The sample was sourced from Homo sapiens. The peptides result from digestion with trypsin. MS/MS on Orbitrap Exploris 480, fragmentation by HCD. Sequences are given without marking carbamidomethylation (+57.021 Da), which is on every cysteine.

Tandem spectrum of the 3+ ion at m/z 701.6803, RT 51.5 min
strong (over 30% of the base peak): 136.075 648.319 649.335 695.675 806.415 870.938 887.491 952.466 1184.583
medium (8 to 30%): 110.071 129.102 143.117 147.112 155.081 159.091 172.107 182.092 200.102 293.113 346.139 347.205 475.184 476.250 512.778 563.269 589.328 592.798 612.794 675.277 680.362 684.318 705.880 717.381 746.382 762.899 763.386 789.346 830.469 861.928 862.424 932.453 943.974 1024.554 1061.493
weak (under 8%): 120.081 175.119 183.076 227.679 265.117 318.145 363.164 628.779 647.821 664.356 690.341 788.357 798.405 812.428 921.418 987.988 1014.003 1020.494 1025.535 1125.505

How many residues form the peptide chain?
It contains 18 residues.

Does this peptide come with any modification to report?
The answer is no.

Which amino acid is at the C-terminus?
It is arginine (R).

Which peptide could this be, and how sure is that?
QAYESNLICHGLQLEATR [very strong, 99%]

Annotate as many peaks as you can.
mz,ion
695.675,prec-18^3+
136.075,imm. Y
806.415,y(14)^2+
952.466,y(16)^2+
887.491,y(8)
870.938,y(15)^2+
1184.583,y(10)
649.335,y(11)^2+
172.107,a(2)
717.381,y(6)
1024.554,y(9)
592.798,y(10)^2+
862.424,y(15)-17^2+
200.102,b(2)
762.899,y(13)^2+
110.071,imm. H
293.113,int(YE)
589.328,y(5)
512.778,y(9)^2+
861.928,y(15)-18^2+
789.346,b(7)-17
705.880,y(12)^2+
830.469,y(7)
182.092,b(2)-18
346.139,b(3)-17
347.205,y(3)
475.184,b(4)-17
675.277,b(6)-18
476.250,y(4)
987.988,y(17)^2+
363.164,b(3)
788.357,b(7)-18
265.117,int(YE-28)
183.076,b(2)-17
175.119,y(1)
628.779,b(11)-17^2+

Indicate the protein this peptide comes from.
Anoctamin-6 (ANO6, Q4KMQ2), residues 97 to 114.